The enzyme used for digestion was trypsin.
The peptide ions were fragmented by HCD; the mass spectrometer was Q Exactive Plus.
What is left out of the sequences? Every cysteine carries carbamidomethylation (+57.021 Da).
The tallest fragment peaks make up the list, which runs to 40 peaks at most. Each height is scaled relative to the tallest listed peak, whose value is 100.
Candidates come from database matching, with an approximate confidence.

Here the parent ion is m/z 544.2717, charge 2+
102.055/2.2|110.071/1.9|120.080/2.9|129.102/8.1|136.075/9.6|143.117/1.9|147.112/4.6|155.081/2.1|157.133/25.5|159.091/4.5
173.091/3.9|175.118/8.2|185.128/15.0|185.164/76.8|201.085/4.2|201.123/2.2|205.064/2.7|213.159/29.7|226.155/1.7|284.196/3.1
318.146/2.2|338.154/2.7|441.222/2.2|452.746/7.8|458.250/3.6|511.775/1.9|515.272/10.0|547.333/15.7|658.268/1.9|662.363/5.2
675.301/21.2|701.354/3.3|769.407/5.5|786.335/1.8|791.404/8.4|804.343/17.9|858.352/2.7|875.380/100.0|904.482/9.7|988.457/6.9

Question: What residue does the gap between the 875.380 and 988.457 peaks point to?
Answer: Difference 113.077, in line with leucine or isoleucine (L/I) (residue mass 113.084).

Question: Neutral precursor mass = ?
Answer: Evaluating 2 × (m/z − 1.00728) gives 1086.529 Da.

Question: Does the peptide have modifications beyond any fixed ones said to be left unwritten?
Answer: No, there is none to report.

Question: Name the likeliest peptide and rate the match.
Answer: VIAECGPWR, 99%

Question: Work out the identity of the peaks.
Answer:
- y7, 875.380
- a2, 185.164
- b2, 213.159
- y5, 675.301
- y6, 804.343
- y4, 515.272
- y1, 175.118
- y8, 988.457
- W immonium, 159.091
- int(AE), 201.085
- int(AE-CO), 173.091
- y3, 458.250
- b3, 284.196
- y7-NH3, 858.352
- y5 2+, 338.154
- y3-NH3, 441.222
- E immonium, 102.055
- int(GP), 155.081
- y5-NH3, 658.268
- y6-H2O, 786.335
Likely co-fragmented peptide: ALLEDPKFR/2 at m/z 544.81, with b2 185.128, y4 547.333, y5 662.363, y6 791.404, y7 904.482